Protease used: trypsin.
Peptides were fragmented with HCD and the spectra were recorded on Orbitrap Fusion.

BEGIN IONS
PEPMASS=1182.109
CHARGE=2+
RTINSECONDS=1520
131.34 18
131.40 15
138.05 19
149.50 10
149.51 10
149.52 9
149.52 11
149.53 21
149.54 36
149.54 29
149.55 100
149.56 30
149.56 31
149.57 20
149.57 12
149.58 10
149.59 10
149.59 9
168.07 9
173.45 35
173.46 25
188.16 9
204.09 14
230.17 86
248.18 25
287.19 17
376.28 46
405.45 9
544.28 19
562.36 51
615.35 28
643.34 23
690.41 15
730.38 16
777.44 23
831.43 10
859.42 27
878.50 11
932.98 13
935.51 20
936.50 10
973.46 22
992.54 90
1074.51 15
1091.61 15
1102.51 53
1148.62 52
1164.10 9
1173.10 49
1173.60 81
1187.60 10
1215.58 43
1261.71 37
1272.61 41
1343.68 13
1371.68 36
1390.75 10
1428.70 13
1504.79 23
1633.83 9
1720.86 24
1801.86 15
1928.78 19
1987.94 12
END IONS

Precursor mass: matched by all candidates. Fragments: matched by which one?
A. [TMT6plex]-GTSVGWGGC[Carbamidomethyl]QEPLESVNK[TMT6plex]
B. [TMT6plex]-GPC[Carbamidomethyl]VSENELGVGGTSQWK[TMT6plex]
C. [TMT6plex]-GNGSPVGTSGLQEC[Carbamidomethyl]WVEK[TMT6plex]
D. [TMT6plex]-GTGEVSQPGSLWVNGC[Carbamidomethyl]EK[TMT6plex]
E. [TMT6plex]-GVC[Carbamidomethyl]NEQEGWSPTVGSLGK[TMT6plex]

Pick B, [TMT6plex]-GPC[Carbamidomethyl]VSENELGVGGTSQWK[TMT6plex].

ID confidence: near certain
Peak labels: 230.17 (whole tag), 287.19 (b1), 376.28 (y1), 544.28 (b3), 562.36 (y2), 615.35 (a4), 643.34 (b4), 690.41 (y3), 730.38 (b5), 777.44 (y4), 831.43 (a6), 859.42 (b6), 878.50 (y5), 935.51 (y6), 973.46 (b7), 992.54 (y7), 1074.51 (a8), 1091.61 (y8), 1102.51 (b8), 1148.62 (y9), 1173.10 (parent-H2O++), 1173.60 (parent-NH3++), 1187.60 (a9), 1215.58 (b9), 1261.71 (y10), 1272.61 (b10), 1343.68 (a11), 1371.68 (b11), 1390.75 (y11), 1428.70 (b12), 1504.79 (y12), 1633.83 (y13), 1720.86 (y14), 1801.86 (b16), 1987.94 (b17)